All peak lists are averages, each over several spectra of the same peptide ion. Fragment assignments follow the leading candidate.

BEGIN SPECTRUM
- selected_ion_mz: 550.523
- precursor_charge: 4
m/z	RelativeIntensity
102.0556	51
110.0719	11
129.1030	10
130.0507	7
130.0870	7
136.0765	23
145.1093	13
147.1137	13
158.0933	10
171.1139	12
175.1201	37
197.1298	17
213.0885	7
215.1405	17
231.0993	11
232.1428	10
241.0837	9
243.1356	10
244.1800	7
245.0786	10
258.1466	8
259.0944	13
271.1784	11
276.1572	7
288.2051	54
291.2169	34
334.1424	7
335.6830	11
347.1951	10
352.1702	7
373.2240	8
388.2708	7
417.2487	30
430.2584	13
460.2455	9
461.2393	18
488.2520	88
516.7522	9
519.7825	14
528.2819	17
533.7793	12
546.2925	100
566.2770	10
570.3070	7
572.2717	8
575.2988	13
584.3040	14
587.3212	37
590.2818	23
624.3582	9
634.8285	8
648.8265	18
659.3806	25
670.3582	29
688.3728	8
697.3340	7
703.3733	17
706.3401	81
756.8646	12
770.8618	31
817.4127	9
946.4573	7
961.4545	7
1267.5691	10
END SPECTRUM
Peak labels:
  175.12 y1 +R
  288.21 y2 +I
  417.25 y3 +E
  546.29 y4 +E
  659.38 y5 +I
  516.75 y8++ +EDE
  232.14 b1 +(itraq4)-S
  460.25 b7++
  533.78 b8++ +F
  584.30 b9++ +T
  648.83 b10++ +E
  706.34 b11++ +D
  770.86 b12++ +E
  158.09 y1-NH3
  271.18 y2-NH3
  528.28 y4-H2O
  575.30 b9-H2O++
  697.33 b11-H2O++
  213.09 internal TE-H2O
  215.14 internal EI-CO
  231.10 internal TE
  241.08 internal EE-H2O
  243.14 internal EI
  245.08 internal ED
  259.09 internal EE
  102.06 imm. E
  145.11 tag ion
Candidate: (itraq4)-SFTERPGFTEDEIEEIR
Probability correct: 0.99
Close rivals: none in contention
Molecular formula: C93[13C]3H147N24[15N]O34
Calculated monoisotopic mass: 2198.0613 Da
Matched intensity: 54%
Order not fixed by the main ion series: F2-G7

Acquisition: This one is from Plasmodium falciparum. Fragmentation = HCD.